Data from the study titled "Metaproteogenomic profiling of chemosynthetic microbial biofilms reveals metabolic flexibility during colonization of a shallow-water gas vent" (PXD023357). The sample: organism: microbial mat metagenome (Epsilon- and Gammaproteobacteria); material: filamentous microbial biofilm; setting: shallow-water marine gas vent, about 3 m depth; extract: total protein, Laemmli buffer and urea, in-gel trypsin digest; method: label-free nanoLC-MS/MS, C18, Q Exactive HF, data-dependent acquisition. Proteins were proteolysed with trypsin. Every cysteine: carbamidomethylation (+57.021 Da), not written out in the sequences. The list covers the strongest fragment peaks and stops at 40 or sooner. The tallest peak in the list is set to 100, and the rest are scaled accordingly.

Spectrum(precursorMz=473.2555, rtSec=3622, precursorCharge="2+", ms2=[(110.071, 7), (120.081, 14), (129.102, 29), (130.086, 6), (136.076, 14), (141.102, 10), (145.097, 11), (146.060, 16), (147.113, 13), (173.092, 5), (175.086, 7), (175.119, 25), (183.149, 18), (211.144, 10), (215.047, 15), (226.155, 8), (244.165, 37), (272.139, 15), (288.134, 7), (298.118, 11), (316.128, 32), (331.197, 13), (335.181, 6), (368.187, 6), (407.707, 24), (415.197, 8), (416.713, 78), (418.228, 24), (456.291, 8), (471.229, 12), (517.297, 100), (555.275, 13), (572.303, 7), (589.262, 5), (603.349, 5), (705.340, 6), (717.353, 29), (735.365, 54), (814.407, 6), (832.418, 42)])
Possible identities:
1. IPW(diox)VSSPK (confidence 0.90)
Formula: C44H68N10O13
Bond coverage: 7 of 7
Precursor neutral mass: 944.496 Da
Order not fixed by the main ion series: none
Assignments: y1 (147.113), y2 (244.165), y3 (331.197), y4 (418.228), y5 (517.297), y6 (735.365), y6++ (368.187), y7 (832.418), y7++ (416.713), b2 (211.144), y1-H2O (129.102), y1-NH3 (130.086), y2-H2O (226.155), y6-H2O (717.353), y7-H2O (814.407), y7-H2O++ (407.707), a2 (183.149), PW(diox)-CO internal (288.134), PW(diox) internal (316.128), PW(diox)V internal (415.197), PW(diox)VSS internal (589.262)